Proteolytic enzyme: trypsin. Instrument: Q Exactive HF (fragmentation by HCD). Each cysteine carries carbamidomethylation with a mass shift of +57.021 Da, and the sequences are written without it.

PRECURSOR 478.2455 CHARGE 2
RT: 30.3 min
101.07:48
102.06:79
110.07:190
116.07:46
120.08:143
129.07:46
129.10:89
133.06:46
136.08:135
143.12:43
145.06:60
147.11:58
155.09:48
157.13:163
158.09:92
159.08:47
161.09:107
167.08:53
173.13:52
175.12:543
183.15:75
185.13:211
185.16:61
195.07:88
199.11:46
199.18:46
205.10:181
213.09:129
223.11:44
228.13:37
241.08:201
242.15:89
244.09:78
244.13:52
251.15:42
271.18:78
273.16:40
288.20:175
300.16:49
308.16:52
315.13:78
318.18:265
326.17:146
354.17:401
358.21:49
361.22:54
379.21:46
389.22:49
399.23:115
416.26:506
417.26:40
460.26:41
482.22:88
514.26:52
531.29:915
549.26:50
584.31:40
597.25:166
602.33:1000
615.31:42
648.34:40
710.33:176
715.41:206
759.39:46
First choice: [Gln->pyro-Glu]-QELADQIR - 99%
Mass error: -0.6 ppm | Intensity explained: 64% | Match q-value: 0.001 | Measured neutral mass: 954.476 Da | Stretches of unproven order: Q1-E2
Annotation:
101.07  Q immonium
102.06  E immonium
157.13  internal LA-CO
158.09  y1-NH3
175.12  y1
185.13  internal LA
213.09  a2
241.08  b2
242.15  internal QI
244.09  internal DQ
271.18  y2-NH3
288.20  y2
300.16  internal LAD
315.13  internal ADQ
326.17  a3
354.17  b3
358.21  y6²⁺
399.23  y3-NH3
416.26  y3
514.26  y4-NH3
531.29  y4
584.31  y5-H2O
602.33  y5
715.41  y6